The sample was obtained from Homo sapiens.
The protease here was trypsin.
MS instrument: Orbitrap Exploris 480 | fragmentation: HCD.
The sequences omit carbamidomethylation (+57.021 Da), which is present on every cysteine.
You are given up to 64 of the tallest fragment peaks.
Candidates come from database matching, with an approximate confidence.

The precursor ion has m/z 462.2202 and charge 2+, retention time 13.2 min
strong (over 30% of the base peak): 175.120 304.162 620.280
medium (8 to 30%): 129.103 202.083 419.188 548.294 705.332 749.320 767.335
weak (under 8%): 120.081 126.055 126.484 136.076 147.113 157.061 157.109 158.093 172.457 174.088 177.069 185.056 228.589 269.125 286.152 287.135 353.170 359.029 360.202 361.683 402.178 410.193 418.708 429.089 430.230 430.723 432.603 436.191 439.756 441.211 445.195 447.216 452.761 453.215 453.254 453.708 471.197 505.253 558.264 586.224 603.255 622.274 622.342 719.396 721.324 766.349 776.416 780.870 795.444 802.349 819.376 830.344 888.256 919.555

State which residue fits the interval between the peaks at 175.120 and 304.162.
Delta = 129.042; match: glutamate (E) (residue mass 129.043).

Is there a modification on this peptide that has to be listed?
Negative.

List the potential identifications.
1. SNFRDER	0.98

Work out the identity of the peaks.
120.08: F immonium, 157.11: y1-H2O, 158.09: y1-NH3, 174.09: a2, 175.12: y1, 185.06: b2-NH3, 202.08: b2, 286.15: y2-H2O, 287.14: y2-NH3, 304.16: y2, 353.17: y5-NH3++, 361.68: y5++, 410.19: y6-NH3++, 418.71: y6++, 419.19: y3, 453.22: p-H2O++, 453.71: p-NH3++, 505.25: b4, 558.26: y4-NH3, 603.26: b5-NH3, 620.28: b5, 705.33: y5-NH3, 721.32: a6, 749.32: b6, 819.38: y6-NH3

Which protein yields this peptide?
Fibronectin type-III domain-containing protein 3A (FNDC3A, Q9Y2H6), residues 172 to 178.